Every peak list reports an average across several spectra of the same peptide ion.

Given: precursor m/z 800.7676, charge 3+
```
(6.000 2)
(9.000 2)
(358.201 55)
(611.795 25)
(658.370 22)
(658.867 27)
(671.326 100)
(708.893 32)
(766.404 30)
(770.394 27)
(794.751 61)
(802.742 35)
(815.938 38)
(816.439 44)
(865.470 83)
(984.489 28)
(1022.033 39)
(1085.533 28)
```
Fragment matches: 358.201 (y3 +PNK) | 671.326 (y6 +PSE) | 770.394 (y7 +V) | 984.489 (y9 +DV) | 1085.533 (y10 +T) | 611.795 (y11 2+ +H) | 658.370 (b12 2+) | 708.893 (b13 2+ +T) | 766.404 (b14 2+ +D) | 815.938 (b15 2+ +V) | 865.470 (b16 2+ +V) | 1022.033 (b19 2+ +PSE) | 794.751 (prec-H2O 3+) | 658.867 (b12 2+ M+1) | 816.439 (b15 2+ M+1)
Ranked matches:
1. RPSLPSILLNSHTDVVPSEPNK | 90%
PTMs: none | Elemental formula: C105H174N30O34 | Cleavages seen: 7 of 21 | Residues whose order the peaks leave open: R1-S11, P17-E19, P20-K22

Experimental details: This sample is of Zea mays origin. Fragment ions were generated by CID.